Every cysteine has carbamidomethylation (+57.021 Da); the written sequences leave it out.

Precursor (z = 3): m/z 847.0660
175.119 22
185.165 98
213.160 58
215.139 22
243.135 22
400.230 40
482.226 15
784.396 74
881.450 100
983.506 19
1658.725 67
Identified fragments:
a2 215.14
b2 243.14
y3 400.23
int(PPATD) 482.23
y7 784.40
y8 881.45
Leading candidate: LEEELARLDDETDEPPATDQRP
Assignment confidence: low

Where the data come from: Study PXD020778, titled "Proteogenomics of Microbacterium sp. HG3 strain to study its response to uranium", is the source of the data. Taxon: Microbacterium sp. Conditions of this sample: strain: HG3. Proteins were cut into peptides with trypsin. Mass spectrometer used: Q Exactive HF.